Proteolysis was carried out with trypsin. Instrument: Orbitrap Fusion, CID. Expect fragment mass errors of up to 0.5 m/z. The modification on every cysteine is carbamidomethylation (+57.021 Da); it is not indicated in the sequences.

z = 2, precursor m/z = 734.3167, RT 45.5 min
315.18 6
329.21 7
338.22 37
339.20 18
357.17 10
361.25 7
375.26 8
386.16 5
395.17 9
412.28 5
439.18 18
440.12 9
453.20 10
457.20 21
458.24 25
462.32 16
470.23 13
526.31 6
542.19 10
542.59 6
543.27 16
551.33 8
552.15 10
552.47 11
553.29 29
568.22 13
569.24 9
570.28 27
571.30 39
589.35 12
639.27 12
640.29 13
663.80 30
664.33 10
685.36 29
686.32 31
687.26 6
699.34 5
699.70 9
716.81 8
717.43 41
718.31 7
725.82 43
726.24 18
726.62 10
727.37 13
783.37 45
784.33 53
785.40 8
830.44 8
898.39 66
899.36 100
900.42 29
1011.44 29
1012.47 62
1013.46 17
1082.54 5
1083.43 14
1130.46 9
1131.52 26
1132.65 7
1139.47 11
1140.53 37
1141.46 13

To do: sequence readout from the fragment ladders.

The precursor at m/z 734.3167 with charge 2+ has a neutral mass of 1466.619 Da.

y series read C-terminus first; origin at water plus a proton (19.018):
y2 338.22: +319.20 = a gap consistent with R + Y
y3 453.20: +114.98 = D
y4 568.22: +115.02 = D
y5 639.27: +71.05 = A
y6 726.24: +86.97 = S
y7 783.37: +57.13 = G
y8 898.39: +115.02 = D
y9 1011.44: +113.05 = L/I
y10 1082.54: +71.10 = A
y11 1139.47: +56.93 = G
Last y -> MH+ (whole peptide): 328.16 = an unresolved gap

Reading from the N-terminal end, the b series starts at a proton (1.007):
b(n) 329.21: +328.20 = an unresolved gap
b(n) 386.16: +56.95 = G
b(n) 457.20: +71.04 = A
b(n) 570.28: +113.08 = L/I
b(n) 685.36: +115.08 = D
b(n) 1130.46: +445.10 = an unresolved gap
Whole peptide (MH+, less water) minus the last b ion: 319.16 = a gap consistent with R + Y

Combined: <gap 328.20>GALDGSADD<gap 319.20>. These steps give only the mass of each gap. L is written for L/I.

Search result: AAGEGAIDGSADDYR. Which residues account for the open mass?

Gap 328.20 -> AAGE (328.138)
Gap 319.20 -> YR (319.164)
Whole peptide: calculated 1466.627 Da, measured 1466.619.

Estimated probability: 99%
Fragment annotation:
338.22	y2
453.20	y3
568.22	y4
639.27	y5
726.24	y6
783.37	y7
898.39	y8
1011.44	y9
1082.54	y10
1139.47	y11
329.21	b4
386.16	b5
457.20	b6
570.28	b7
685.36	b8
1130.46	b13
439.18	b6-H2O